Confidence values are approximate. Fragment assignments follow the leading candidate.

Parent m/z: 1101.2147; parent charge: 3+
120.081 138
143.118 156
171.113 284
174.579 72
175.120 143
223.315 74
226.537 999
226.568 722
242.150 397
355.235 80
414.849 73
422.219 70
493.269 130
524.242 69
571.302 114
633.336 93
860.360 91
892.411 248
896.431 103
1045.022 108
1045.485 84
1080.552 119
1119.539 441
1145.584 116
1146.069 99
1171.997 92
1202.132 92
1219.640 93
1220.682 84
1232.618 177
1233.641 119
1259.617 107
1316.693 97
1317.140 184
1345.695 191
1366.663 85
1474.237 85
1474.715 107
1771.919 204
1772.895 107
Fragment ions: a2 143.118 | b2 171.113 | y1 175.120 | b3 242.150 | b4 355.235 | b6 571.302 | y5 633.336 | y8 892.411 | y20^2 1045.022 | y10-17 1045.485 | y21^2 1080.552 | y11 1119.539 | y12 1232.618 | y13 1345.695 | y17 1771.919
Plausible peptides: {"AVALTDVDDLEASETPESILLGAVSGDQSKDR": "90%"}
Monoisotopic mass: 3300.6209 Da | Mass error: +0.4 ppm | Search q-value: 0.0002 | Order not fixed by the main ion series: A1-V2, T5-D6, V7-E11, S13-T15, P16-I19, G22-V24, S25-D27, Q28-D31

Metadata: This one is from Fomitopsis pinicola. The protease here was trypsin. Spectra from Orbitrap Exploris 480.